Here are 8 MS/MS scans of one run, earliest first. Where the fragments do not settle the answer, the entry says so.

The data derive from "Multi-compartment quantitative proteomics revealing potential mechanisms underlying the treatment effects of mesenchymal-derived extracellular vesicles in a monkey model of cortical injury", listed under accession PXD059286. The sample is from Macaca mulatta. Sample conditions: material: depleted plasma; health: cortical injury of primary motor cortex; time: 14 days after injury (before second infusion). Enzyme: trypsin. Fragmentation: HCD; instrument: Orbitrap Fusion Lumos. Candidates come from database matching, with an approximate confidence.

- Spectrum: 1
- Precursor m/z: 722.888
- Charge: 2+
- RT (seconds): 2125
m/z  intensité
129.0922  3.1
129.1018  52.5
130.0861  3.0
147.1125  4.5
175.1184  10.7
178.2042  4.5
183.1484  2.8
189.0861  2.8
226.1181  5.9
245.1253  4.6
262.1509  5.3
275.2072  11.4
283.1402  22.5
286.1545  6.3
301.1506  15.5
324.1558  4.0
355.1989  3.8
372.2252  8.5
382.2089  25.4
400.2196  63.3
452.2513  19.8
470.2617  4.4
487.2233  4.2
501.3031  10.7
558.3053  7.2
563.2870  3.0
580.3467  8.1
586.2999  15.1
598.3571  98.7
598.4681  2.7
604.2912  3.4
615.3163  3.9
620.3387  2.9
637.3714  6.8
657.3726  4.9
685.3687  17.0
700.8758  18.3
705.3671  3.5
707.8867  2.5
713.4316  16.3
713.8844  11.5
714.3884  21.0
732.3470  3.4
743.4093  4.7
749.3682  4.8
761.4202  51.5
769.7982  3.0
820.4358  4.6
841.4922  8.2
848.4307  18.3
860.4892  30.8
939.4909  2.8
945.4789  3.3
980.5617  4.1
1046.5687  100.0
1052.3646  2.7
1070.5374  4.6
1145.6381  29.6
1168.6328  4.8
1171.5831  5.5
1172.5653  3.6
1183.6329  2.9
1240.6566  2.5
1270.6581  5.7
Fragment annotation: 175.1184: y1 +R, 262.1509: y2 +S, 713.4316: y6, 841.4922: y7 +Q, 189.0861: b2 +TS, 604.2912: b6, 732.3470: b7 +Q, 1070.5374: b10 +PQL, 1183.6329: b11 +I, 1270.6581: b12 +S, 245.1253: y2-NH3, 598.3571: y5-H2O, 980.5617: y8-NH3, 1168.6328: y10-NH3, 620.3387: y11-NH3^2+, 713.8844: prec-H2O^2+, 714.3884: prec-NH3^2+
ID: TSAGMRQPQLISR
Estimated confidence: confident
Modified residues: none; Bonds covered: 6 of 12; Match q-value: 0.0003
Probable co-eluting peptide: GDKVWVYPPEKK, charge 2, m/z 723.39; its peaks: 147.1125: y1, 275.2072: y2, 301.1506: b3, 400.2196: b4, 501.3031: y4, 586.2999: b5, 685.3687: b6, 761.4202: y6, 848.4307: b7, 860.4892: y7, 945.4789: b8, 1046.5687: y8, 1145.6381: y9, 1171.5831: b10

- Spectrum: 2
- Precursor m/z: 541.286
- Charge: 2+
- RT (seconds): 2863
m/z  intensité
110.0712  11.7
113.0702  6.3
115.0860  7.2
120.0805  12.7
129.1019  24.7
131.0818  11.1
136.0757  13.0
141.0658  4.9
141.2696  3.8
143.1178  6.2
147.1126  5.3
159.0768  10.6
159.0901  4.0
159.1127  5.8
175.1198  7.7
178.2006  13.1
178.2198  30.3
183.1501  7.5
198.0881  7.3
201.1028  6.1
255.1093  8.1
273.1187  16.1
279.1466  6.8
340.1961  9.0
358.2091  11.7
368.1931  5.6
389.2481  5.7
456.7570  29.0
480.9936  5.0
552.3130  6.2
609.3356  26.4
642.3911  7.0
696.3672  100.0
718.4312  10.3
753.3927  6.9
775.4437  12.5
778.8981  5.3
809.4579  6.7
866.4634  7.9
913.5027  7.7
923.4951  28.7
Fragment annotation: 175.1198: y1 +R, 389.2481: y3 +TL, 552.3130: y4 +Y, 609.3356: y5 +G, 696.3672: y6 +S, 809.4579: y7 +I, 866.4634: y8 +G, 923.4951: y9 +G, 159.0768: b2 +GT, 273.1187: b4 +GG, 141.0658: b2-H2O, 198.0881: b3-H2O, 255.1093: b4-H2O, 368.1931: b5-H2O, 131.0818: a2, 136.0757: imm. Y
ID: GTGGISGYTLR
Estimated confidence: confident
Modified residues: none; Bonds covered: 8 of 10; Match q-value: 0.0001

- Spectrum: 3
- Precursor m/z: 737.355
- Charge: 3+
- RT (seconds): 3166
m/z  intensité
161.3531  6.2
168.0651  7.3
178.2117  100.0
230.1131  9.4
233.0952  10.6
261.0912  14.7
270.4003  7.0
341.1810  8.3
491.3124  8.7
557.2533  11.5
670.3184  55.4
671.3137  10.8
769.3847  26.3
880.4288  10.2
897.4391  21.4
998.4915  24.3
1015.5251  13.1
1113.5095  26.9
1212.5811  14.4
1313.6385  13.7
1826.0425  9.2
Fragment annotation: 670.3184: y6, 769.3847: y7 +V, 897.4391: y8 +Q, 998.4915: y9 +T, 261.0912: b2 +ME, 1113.5095: b10, 557.2533: b10^2+, 1212.5811: b11 +V, 1313.6385: b12 +T, 880.4288: y8-NH3, 233.0952: a2, 230.1131: internal-TQ
ID: MELERPGGNEVTQVGSTSYR
Estimated confidence: fairly confident
Modified residues: none; Bonds covered: 6 of 19; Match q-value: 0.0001

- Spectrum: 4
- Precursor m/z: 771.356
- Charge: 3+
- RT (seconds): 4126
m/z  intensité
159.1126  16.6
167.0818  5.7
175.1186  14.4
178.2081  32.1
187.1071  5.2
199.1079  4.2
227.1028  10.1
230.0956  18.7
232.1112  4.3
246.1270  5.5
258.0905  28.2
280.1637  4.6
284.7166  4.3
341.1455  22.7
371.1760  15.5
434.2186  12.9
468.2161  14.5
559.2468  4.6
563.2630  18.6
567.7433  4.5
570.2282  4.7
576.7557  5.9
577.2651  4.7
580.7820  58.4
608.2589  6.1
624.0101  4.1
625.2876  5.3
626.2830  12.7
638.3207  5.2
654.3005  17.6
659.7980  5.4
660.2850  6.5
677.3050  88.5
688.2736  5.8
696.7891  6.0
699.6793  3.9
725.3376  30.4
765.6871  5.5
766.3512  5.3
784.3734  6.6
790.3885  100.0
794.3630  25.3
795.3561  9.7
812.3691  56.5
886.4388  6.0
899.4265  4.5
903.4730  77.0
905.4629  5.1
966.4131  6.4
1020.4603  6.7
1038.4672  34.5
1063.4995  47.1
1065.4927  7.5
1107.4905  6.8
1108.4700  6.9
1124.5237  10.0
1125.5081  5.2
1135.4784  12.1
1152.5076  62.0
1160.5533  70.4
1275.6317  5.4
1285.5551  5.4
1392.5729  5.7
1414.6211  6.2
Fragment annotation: 175.1186: y1 +R, 434.2186: y3 +C[Carbamidomethyl]V, 563.2630: y4 +E, 677.3050: y5 +N, 790.3885: y6 +I, 903.4730: y7 +L, 1063.4995: y8 +C[Carbamidomethyl], 1160.5533: y9 +P, 580.7820: y9^2+, 794.3630: y13^2+, 187.1071: b2 +SV, 468.2161: b5 +GSH, 654.3005: b6 +W, 725.3376: b7 +A, 812.3691: b8 +S, 1038.4672: b10 +PE, 1152.5076: b11 +N, 576.7557: b11^2+, 625.2876: b12^2+ +P, 660.2850: y5-NH3, 886.4388: y7-NH3, 1020.4603: b10-H2O, 1135.4784: b11-NH3, 1392.5729: b13-NH3, 696.7891: b13-NH3^2+, 159.1126: a2, 784.3734: a8, 765.6871: prec-NH3^3+, 199.1079: internal-PE-CO, 227.1028: internal-PE, 230.0956: internal-PC[Carbamidomethyl]-CO, 258.0905: internal-PC[Carbamidomethyl], 341.1455: internal-PEN, 371.1760: internal-PC[Carbamidomethyl]L
ID: SVGSHWASPENPC[Carbamidomethyl]LINEC[Carbamidomethyl]VR
Estimated confidence: confident
Modified residues: carbamidomethylation on C13 and carbamidomethylation on C18; Bonds covered: 14 of 19; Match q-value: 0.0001

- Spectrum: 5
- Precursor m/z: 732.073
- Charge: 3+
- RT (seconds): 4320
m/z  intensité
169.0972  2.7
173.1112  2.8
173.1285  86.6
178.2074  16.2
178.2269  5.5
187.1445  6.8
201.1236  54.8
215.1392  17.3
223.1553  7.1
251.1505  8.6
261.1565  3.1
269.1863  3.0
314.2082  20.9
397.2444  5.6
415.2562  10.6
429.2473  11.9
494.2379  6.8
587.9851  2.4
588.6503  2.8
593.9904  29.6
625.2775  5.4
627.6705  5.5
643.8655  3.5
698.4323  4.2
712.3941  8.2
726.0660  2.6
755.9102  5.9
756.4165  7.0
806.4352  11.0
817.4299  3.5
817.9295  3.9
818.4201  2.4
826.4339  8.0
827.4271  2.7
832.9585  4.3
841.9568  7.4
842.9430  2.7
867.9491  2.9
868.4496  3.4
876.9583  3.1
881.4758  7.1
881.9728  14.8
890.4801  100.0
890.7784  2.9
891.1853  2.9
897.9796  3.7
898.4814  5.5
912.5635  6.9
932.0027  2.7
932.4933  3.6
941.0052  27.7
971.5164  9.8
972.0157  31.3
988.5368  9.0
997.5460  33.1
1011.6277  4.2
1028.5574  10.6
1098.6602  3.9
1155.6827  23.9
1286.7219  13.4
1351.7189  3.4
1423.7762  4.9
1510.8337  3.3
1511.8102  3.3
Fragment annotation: 261.1565: y2 +NK, 429.2473: y4 +PA, 698.4323: y6 +RI, 912.5635: y8 +TI, 1011.6277: y9 +V, 1098.6602: y10 +S, 1155.6827: y11 +G, 1286.7219: y12 +M, 643.8655: y12^2+, 1423.7762: y13 +H, 712.3941: y13^2+, 1510.8337: y14 +S, 755.9102: y14^2+, 806.4352: y15^2+ +T, 841.9568: y16^2+ +A, 890.4801: y17^2+ +P, 941.0052: y18^2+ +T, 627.6705: y18^3+, 997.5460: y19^2+ +L, 201.1236: b2 +TV, 314.2082: b3 +L, 415.2562: b4 +T, 932.0027: b18^2+, 832.9585: y16-H2O^2+, 881.4758: y17-H2O^2+, 881.9728: y17-NH3^2+, 932.4933: y18-NH3^2+, 988.5368: y19-H2O^2+, 397.2444: b4-H2O, 817.9295: b16-H2O^2+, 818.4201: b16-NH3^2+, 173.1285: a2, 726.0660: prec-H2O^3+, 169.0972: internal-PA, 187.1445: internal-LT-CO, 215.1392: internal-LT, 494.2379: internal-PATSH, 625.2775: internal-PATSHM, 756.4165: y14^2+ isotope
ID: TVLTPATSHMGSVTIRIPANK
Estimated confidence: confident
Modified residues: none; Bonds covered: 16 of 20; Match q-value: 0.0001

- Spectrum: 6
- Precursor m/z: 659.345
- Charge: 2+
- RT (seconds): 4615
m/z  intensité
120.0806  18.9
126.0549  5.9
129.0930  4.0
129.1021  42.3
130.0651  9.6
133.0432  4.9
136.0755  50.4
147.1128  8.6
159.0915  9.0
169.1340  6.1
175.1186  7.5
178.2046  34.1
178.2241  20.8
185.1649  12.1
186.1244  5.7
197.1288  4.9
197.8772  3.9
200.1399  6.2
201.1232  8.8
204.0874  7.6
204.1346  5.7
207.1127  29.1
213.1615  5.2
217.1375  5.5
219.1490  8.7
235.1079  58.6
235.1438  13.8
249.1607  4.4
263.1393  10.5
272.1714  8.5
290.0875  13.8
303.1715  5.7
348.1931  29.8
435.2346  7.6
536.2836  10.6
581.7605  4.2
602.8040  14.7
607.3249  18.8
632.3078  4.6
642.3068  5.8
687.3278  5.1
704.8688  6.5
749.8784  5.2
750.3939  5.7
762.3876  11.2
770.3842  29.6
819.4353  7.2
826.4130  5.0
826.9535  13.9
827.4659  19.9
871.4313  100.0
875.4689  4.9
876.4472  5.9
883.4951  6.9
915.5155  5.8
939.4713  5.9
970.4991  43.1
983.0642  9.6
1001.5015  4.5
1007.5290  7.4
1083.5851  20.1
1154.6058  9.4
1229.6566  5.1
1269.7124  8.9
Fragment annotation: 175.1186: y1 +R, 272.1714: y2 +P, 435.2346: y3 +Y, 536.2836: y4 +T, 607.3249: y5 +A, 770.3842: y6 +Y, 871.4313: y7 +T, 970.4991: y8 +V, 1083.5851: y9 +L, 235.1079: b2 +YA, 348.1931: b3 +L, 207.1127: a2, 185.1649: internal-LV-CO, 201.1232: internal-VT, 213.1615: internal-LV, 136.0755: imm. Y
ID: YALVTYATYPR
Estimated confidence: confident
Modified residues: none; Bonds covered: 9 of 10; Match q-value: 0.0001

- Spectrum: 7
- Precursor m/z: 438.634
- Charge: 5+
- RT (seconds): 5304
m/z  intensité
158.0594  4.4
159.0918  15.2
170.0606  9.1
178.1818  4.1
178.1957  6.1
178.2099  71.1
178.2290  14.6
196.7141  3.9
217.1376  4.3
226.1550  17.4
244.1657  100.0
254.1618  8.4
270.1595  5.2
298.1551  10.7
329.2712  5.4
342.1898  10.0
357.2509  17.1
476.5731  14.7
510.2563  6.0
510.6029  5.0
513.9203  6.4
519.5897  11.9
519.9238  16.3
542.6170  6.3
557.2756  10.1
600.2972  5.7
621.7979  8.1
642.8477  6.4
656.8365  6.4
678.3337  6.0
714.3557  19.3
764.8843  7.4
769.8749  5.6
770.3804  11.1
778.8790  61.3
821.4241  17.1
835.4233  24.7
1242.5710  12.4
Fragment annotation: 244.1657: y2 +PK, 357.2509: y3 +L, 600.2972: b9^2+, 656.8365: b10^2+ +I, 714.3557: b11^2+ +D, 476.5731: b11^3+, 778.8790: b12^2+ +E, 519.5897: b12^3+, 835.4233: b13^2+ +L, 557.2756: b13^3+, 226.1550: y2-H2O, 298.1551: b2-NH3, 769.8749: b12-H2O^2+, 770.3804: b12-NH3^2+, 159.0918: imm. W, 519.9238: b12^3+ isotope
ID: WKDSLEFRHIDELYLPK
Estimated confidence: fairly confident
Modified residues: none; Bonds covered: 7 of 16; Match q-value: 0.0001

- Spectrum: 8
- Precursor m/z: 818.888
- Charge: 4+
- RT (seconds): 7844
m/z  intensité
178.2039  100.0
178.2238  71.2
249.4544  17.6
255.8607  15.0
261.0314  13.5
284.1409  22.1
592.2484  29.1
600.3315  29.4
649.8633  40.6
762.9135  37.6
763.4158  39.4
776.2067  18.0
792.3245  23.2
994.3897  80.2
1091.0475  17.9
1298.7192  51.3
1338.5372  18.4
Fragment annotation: 592.2484: y5, 792.3245: y7 +AE, 994.3897: y9 +SD, 600.3315: b11^2+, 1298.7192: b12 +V, 649.8633: b12^2+, 762.9135: b14^2+ +PE, 284.1409: internal-PW, 763.4158: b14^2+ isotope
ID: GTELQHLLHAVVPEPWQEDVSDAEEC[Carbamidomethyl]AGR
Estimated confidence: tentative